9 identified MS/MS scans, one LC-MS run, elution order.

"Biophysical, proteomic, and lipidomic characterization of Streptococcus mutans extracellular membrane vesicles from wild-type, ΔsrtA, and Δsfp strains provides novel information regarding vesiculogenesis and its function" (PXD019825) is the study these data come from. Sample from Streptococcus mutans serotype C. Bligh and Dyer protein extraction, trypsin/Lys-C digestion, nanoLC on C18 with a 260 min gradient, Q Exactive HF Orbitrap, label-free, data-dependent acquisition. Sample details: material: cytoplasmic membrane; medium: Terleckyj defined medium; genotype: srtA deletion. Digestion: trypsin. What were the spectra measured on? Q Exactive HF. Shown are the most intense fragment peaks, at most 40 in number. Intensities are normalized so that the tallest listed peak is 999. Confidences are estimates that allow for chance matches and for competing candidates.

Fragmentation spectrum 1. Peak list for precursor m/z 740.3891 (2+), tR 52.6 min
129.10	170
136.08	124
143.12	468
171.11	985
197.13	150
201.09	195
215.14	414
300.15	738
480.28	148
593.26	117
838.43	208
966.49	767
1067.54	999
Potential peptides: {"VAEITGAVSGDAYVK": 0.90}
PTMs: none
Monoisotopic mass: 1478.7617 Da
Backbone bonds with an ion: 6 of 14
Stretches of unproven order: V1-A2, G6-A7, V8-D11, A12-K15
Annotated peaks:
129.10	170	y1-H2O+
136.08	124	immonium Y
143.12	468	a2+
171.11	985	b2+
197.13	150	int IT-H2O
201.09	195	int AE
215.14	414	int IT
300.15	738	b3+
480.28	148	y4+
593.26	117	?
838.43	208	y8+
966.49	767	y10+
1067.54	999	y11+

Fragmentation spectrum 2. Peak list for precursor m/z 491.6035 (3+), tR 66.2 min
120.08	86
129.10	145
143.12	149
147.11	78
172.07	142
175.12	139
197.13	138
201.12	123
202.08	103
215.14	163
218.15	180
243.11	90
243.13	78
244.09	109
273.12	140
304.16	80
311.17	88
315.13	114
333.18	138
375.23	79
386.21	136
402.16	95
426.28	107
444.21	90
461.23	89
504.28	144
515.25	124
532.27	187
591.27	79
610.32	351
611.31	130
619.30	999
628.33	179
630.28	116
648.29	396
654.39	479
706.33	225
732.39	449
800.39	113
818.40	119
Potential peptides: {"EILSNALISAQDAK": 0.99}
PTMs: none
Monoisotopic mass: 1471.7882 Da
Backbone bonds with an ion: 9 of 13
Stretches of unproven order: E1-I2, L3-A6
Annotated peaks:
120.08	86	?
129.10	145	y1-H2O+
143.12	149	?
147.11	78	y1+
172.07	142	?
175.12	139	?
197.13	138	?
201.12	123	y2-NH3+
202.08	103	int SN
215.14	163	a2+
218.15	180	y2+
243.11	90	?
243.13	78	b2+
244.09	109	int QD
273.12	140	int SNA
304.16	80	?
311.17	88	?
315.13	114	int AQD
333.18	138	y3+
375.23	79	?
386.21	136	int LSNA
402.16	95	int SAQD
426.28	107	?
444.21	90	y4-NH3+
461.23	89	y4+
504.28	144	?
515.25	124	y5-NH3+
532.27	187	y5+
591.27	79	?
610.32	351	b6-H2O+
611.31	130	?
619.30	999	y6+
628.33	179	b6+
630.28	116	?
648.29	396	?
654.39	479	?
706.33	225	?
732.39	449	y7+
800.39	113	?
818.40	119	?
Likely also present: GNALMGIGIGTGEER (3+, m/z 492.25): b2+ 172.07, y1+ 175.12, b3+ 243.11, y2+ 304.16, y5+ 591.27, y6+ 648.29, y8+ 818.40

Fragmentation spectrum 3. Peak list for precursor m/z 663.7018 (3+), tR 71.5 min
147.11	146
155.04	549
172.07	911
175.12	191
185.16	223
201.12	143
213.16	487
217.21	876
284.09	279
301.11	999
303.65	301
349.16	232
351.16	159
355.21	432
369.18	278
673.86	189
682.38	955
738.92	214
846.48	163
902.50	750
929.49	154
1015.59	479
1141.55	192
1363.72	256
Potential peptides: {"GNEIVLPNHLGTLLYHAK": 0.90}
PTMs: none
Monoisotopic mass: 1988.0843 Da
Backbone bonds with an ion: 8 of 17
Stretches of unproven order: G1-N2, I4-V5, P7-H9, G11-Y15, H16-A17
Annotated peaks:
147.11	146	y1+
155.04	549	b2-NH3+
172.07	911	b2+
175.12	191	?
185.16	223	int IV-CO
201.12	143	y2-NH3+
213.16	487	int IV
217.21	876	?
284.09	279	b3-NH3+
301.11	999	b3+
303.65	301	?
349.16	232	int PNH
351.16	159	?
355.21	432	y3+
369.18	278	?
673.86	189	y12-NH3++
682.38	955	y12++
738.92	214	y13++
846.48	163	?
902.50	750	y8+
929.49	154	?
1015.59	479	y9+
1141.55	192	?
1363.72	256	y12+

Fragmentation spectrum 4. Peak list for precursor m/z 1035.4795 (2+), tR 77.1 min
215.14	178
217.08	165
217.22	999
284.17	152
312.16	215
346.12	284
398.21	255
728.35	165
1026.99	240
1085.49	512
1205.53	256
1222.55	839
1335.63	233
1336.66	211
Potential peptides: {"ELSEEFIHDELAQMNHK": 0.90}
PTMs: none
Monoisotopic mass: 2068.9524 Da
Backbone bonds with an ion: 6 of 16
Stretches of unproven order: E1-F6, D9-L11, A12-M14, H16-K17
Annotated peaks:
215.14	178	a2+
217.08	165	int SE
217.22	999	?
284.17	152	y2+
312.16	215	b3-H2O+
346.12	284	int SEE
398.21	255	y3+
728.35	165	y6+
1026.99	240	precursor-NH3++
1085.49	512	y9+
1205.53	256	y10-NH3+
1222.55	839	y10+
1335.63	233	y11+
1336.66	211	?

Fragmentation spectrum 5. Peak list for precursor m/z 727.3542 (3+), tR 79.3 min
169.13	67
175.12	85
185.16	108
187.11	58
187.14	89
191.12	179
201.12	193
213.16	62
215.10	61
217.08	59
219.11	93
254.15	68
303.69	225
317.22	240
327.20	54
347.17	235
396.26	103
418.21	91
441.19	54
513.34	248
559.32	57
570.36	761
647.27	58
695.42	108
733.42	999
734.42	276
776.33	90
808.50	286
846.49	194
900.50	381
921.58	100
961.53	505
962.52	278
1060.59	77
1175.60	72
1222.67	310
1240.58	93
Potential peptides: {"AFQANDEQTDVDIYGPVGIK": 0.99}
PTMs: none
Monoisotopic mass: 2179.0433 Da
Backbone bonds with an ion: 12 of 19
Stretches of unproven order: A1-F2, N5-D6, Q8-D10, P16-V17, G18-K20
Annotated peaks:
169.13	67	?
175.12	85	?
185.16	108	?
187.11	58	int DV-CO
187.14	89	?
191.12	179	a2+
201.12	193	?
213.16	62	?
215.10	61	int DV
217.08	59	int TD
219.11	93	b2+
254.15	68	int GPV
303.69	225	?
317.22	240	y3+
327.20	54	?
347.17	235	b3+
396.26	103	?
418.21	91	b4+
441.19	54	?
513.34	248	y5+
559.32	57	?
570.36	761	y6+
647.27	58	b6+
695.42	108	?
733.42	999	y7+
734.42	276	?
776.33	90	b7+
808.50	286	?
846.49	194	y8+
900.50	381	?
921.58	100	?
961.53	505	y9+
962.52	278	?
1060.59	77	y10+
1175.60	72	?
1222.67	310	?
1240.58	93	?

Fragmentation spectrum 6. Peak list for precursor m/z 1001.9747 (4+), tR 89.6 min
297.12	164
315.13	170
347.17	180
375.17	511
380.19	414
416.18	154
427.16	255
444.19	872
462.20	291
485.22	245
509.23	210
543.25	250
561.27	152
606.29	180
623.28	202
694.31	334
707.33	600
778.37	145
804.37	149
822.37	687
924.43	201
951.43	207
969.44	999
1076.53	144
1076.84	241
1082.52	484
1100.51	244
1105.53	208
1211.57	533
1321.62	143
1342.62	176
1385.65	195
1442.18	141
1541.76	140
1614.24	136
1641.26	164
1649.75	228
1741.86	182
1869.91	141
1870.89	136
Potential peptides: {"ELHENAQFIEMSGAGLIESHPHDVQITNEAPNYSVQ": 0.90}
PTMs: none
Monoisotopic mass: 4003.8647 Da
Backbone bonds with an ion: 14 of 35
Stretches of unproven order: E1-H3, S12-V24, T27-E29, P31-Q36
Annotated peaks:
297.12	164	int ENA-H2O
315.13	170	int ENA
347.17	180	?
375.17	511	int PNY
380.19	414	b3+
416.18	154	int TNEA
427.16	255	?
444.19	872	?
462.20	291	int PNYS
485.22	245	b8++
509.23	210	b4+
543.25	250	?
561.27	152	int PNYSV
606.29	180	b10++
623.28	202	b5+
694.31	334	b6+
707.33	600	y6+
778.37	145	y7+
804.37	149	b7-H2O+
822.37	687	b7+
924.43	201	?
951.43	207	b8-H2O+
969.44	999	b8+
1076.53	144	?
1076.84	241	?
1082.52	484	b9+
1100.51	244	?
1105.53	208	?
1211.57	533	b10+
1321.62	143	b24++
1342.62	176	b11+
1385.65	195	b25++
1442.18	141	b26++
1541.76	140	?
1614.24	136	b29++
1641.26	164	b30-NH3++
1649.75	228	?
1741.86	182	?
1869.91	141	?
1870.89	136	?

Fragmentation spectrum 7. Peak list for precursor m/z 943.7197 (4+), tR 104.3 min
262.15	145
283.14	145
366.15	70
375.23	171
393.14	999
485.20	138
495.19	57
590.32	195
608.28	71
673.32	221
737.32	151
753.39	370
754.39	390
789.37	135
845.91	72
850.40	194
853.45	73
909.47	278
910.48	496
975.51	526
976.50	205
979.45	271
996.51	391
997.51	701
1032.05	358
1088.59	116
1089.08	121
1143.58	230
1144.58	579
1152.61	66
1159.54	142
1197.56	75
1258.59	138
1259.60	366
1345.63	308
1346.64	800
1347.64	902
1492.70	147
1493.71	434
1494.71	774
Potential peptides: {"NNHLEELESEDSAQILPYQSAQEFRNDLQLIK": 0.90}
PTMs: none
Monoisotopic mass: 3770.8388 Da
Backbone bonds with an ion: 9 of 31
Stretches of unproven order: N1-H3, L4-E5, S9-A13, P17-K32
Annotated peaks:
262.15	145	?
283.14	145	?
366.15	70	b3+
375.23	171	?
393.14	999	?
485.20	138	?
495.19	57	?
590.32	195	?
608.28	71	b5+
673.32	221	?
737.32	151	b6+
753.39	370	?
754.39	390	?
789.37	135	?
845.91	72	?
850.40	194	b7+
853.45	73	?
909.47	278	?
910.48	496	?
975.51	526	y16++
976.50	205	?
979.45	271	b8+
996.51	391	?
997.51	701	?
1032.05	358	y17++
1088.59	116	y18++
1089.08	121	?
1143.58	230	?
1144.58	579	?
1152.61	66	y19++
1159.54	142	?
1197.56	75	?
1258.59	138	?
1259.60	366	?
1345.63	308	?
1346.64	800	?
1347.64	902	?
1492.70	147	?
1493.71	434	?
1494.71	774	?

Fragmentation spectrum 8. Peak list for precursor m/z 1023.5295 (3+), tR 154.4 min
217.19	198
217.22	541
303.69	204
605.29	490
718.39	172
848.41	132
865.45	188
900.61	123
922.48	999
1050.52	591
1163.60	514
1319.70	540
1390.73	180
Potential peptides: {"GTGEIYVQSLNLQQFAGVLQGFITNTNR": 0.90}
PTMs: none
Monoisotopic mass: 3067.5727 Da
Backbone bonds with an ion: 9 of 27
Stretches of unproven order: G1-Q8, S9-F15, G17-V18, T24-R28
Annotated peaks:
217.19	198	?
217.22	541	?
303.69	204	?
605.29	490	y5+
718.39	172	y6+
848.41	132	b8+
865.45	188	y7+
900.61	123	?
922.48	999	y8+
1050.52	591	y9+
1163.60	514	y10+
1319.70	540	y12+
1390.73	180	y13+

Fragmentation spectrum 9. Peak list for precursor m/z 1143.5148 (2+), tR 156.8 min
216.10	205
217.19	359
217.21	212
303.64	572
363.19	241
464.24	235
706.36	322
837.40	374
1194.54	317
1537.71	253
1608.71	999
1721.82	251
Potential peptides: {"TGGFSDLADDIEDLMLETTDK": 0.90}
PTMs: none
Monoisotopic mass: 2285.0257 Da
Backbone bonds with an ion: 9 of 20
Stretches of unproven order: T1-G3, F4-D6, D9-I11, E12-L14, L16-E17, T19-K21
Annotated peaks:
216.10	205	b3+
217.19	359	?
217.21	212	?
303.64	572	?
363.19	241	y3+
464.24	235	y4+
706.36	322	y6+
837.40	374	y7+
1194.54	317	y10+
1537.71	253	y13+
1608.71	999	y14+
1721.82	251	y15+